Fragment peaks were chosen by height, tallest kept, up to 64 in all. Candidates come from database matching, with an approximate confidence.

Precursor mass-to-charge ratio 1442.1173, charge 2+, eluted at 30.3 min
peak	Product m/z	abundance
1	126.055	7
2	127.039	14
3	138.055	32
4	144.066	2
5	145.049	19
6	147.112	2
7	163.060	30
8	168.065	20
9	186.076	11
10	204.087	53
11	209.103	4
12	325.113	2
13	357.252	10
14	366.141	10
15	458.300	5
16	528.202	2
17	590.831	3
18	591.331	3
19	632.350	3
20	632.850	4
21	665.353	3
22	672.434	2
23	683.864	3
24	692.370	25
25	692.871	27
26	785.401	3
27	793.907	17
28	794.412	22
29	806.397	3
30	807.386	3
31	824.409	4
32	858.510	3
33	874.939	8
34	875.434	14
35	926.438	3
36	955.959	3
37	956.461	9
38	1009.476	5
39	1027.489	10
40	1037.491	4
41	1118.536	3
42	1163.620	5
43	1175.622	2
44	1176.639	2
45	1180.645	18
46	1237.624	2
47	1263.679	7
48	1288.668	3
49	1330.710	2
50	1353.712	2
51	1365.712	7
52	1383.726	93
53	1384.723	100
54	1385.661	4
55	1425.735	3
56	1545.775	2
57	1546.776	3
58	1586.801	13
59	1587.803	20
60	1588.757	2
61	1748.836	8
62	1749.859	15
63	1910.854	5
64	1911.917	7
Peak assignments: 147.112: y1 +K; 357.252: y3 +PL; 458.300: y4 +T; 672.434: y6 +TL; 858.510: y7 +W; 209.103: b2 +HA; 824.409: b7; 806.397: b7-H2O; 807.386: b7-NH3; 138.055: ox HexNAc fragment; 144.066: ox HexNAc fragment; 168.065: ox HexNAc-2H2O; 186.076: ox HexNAc-H2O; 204.087: ox HexNAc; 366.141: ox HexHexNAc; 528.202: ox Hex2HexNAc; 590.831: Y0 2+; 692.370: Y1 2+; 793.907: Y2 2+; 874.939: Y3 2+; 955.959: Y4 2+; 1180.645: Y0; 1383.726: Y1; 1586.801: Y2; 591.331: Y0 2+ iso1; 692.871: Y1 2+ iso1; 794.412: Y2 2+ iso1; 875.434: Y3 2+ iso1; 1384.723: Y1 iso1; 1587.803: Y2 iso1
Best candidate: HAN[+1702.5813]WTLTPLK [0.90]
Modified residues: an N-glycan of composition HexNAc2Hex8 on N3 | Formula: C119H191N17O64 | Monoisotopic mass: 2882.2214 Da | Cleavages seen: 6 of 9 | Taxon: Mus musculus | Measured neutral mass: 2882.220 Da | Residues whose order the peaks leave open: H1-A2, T5-L6, P8-L9

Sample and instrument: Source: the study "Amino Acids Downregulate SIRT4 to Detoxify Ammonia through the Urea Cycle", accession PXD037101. The sample material stems from Mus musculus. The sample: material: liver; extract: carbamyl-lysine peptide immunoenrichment. Proteolytic enzyme: trypsin. For these measurements the instrument was Orbitrap Fusion Lumos and fragmentation was done by HCD.